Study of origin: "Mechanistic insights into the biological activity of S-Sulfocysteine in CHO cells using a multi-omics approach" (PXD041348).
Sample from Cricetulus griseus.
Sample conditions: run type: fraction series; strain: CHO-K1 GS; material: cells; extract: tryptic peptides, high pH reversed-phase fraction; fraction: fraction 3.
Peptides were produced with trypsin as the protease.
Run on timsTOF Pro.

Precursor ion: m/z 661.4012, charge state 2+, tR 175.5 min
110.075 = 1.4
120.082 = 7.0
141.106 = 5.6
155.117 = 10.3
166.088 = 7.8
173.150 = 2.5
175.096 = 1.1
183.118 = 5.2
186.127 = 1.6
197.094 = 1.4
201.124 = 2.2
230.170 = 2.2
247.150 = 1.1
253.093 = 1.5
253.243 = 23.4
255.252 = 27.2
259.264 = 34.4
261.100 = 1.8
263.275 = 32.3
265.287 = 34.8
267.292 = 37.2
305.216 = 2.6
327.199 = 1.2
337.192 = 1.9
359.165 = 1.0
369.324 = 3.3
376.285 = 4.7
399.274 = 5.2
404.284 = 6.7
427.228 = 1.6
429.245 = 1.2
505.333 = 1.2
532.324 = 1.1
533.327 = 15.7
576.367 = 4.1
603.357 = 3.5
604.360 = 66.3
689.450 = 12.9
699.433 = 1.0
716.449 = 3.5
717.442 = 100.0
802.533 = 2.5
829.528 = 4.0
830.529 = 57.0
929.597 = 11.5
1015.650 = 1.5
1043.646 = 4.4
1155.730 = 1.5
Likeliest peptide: (tmtpro)-VEAILVNIF
Confidence in the match: secure
Modified residues: a TMTpro tag on the N-terminus | Precursor error: -7.5 ppm | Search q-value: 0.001 | Residues the ladder does not order: none
Annotated peaks:
717.442  b4
604.360  b3
830.529  b5
533.327  b2
689.450  a4
929.597  b6
166.088  y1
120.082  F immonium
404.284  b1
376.285  a1
1043.646  b7
576.367  a3
305.216  whole tag
802.533  a5
1015.650  a7
505.333  a2
699.433  b4-H2O